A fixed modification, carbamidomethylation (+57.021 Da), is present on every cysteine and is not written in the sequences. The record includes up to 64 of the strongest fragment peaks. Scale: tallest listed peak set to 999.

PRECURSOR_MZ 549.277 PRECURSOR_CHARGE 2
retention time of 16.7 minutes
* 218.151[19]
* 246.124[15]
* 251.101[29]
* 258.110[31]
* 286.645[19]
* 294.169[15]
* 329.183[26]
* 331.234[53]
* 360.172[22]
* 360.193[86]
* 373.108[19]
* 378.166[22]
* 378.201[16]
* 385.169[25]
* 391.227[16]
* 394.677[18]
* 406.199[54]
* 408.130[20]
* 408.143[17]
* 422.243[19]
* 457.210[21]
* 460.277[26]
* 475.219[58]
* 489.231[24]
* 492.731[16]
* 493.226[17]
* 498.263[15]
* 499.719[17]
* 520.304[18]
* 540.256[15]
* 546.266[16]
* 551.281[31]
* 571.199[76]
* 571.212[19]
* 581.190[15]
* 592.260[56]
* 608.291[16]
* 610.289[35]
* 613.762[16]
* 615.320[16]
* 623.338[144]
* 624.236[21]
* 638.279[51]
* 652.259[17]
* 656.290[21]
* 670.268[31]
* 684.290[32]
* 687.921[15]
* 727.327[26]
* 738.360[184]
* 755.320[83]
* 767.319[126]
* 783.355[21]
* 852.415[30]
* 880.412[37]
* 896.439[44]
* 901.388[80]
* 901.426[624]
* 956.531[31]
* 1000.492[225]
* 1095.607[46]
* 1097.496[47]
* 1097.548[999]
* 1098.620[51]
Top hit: PVYDYELAK
Conf.: very high, 99%
Elemental formula: C52H76N10O16; Backbone bonds with an ion: 7 of 8; Source protein: Transcriptional regulator, MarR family with acetyltransferase activity (Amuc_0834, B2UQD2); Residues the ladder does not order: A8-K9
Assignments: 218.15 -> y2 | 331.23 -> y3 | 460.28 -> y4 | 623.34 -> y5 | 738.36 -> y6 | 901.43 -> y7 | 1000.49 -> y8 | 360.19 -> b3 | 475.22 -> b4 | 638.28 -> b5 | 767.32 -> b6 | 880.41 -> b7 | 457.21 -> b4-H2O | 610.29 -> a5 | 852.42 -> a7 | 1097.55 -> p | 378.17 -> internal-VYD | 406.20 -> internal-YEL | 408.14 -> internal-DYE | 571.20 -> internal-YDYE

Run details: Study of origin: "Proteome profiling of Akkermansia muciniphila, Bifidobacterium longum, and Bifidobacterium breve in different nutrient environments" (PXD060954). Derived from Akkermansia muciniphila ATCC BAA-835. Sample details: strain: ATCC BAA-835; treatment: monoculture; medium: BHI base medium; material: cell pellet; time: 24 h. The proteins underwent trypsin digestion. Instrument: timsTOF Pro.